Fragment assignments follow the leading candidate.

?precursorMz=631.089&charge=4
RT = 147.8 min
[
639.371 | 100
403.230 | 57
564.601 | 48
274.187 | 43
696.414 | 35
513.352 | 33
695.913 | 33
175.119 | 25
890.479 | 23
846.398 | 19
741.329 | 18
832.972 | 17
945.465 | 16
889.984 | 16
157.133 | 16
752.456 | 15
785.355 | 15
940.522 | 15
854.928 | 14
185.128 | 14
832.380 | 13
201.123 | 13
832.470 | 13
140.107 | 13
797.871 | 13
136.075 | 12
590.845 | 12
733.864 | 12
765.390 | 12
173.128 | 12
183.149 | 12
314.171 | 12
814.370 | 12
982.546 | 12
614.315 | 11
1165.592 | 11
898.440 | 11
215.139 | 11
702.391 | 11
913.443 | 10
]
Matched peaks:
175.119: y1
785.355: y6
898.440: y7
940.522: b8
1165.592: b21-NH3++
Proposed peptides:
1) SALRQEK(prop)ALSAIADLLTNEHER	0.35
Precursor neutral mass: 2520.327 Da

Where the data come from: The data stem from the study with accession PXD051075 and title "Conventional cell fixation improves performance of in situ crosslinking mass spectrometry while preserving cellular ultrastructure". Organisms in this study: Escherichia coli and Homo sapiens. Conditions of this sample: strain: A549; material: cells; treatment: 4% formaldehyde fixation; dose: 1 mM labeling reagent; time: 30 min labeling; medium: Ham's F-12K with 10% FBS. The proteins were cleaved with trypsin. Acquisition: HCD on Orbitrap Eclipse.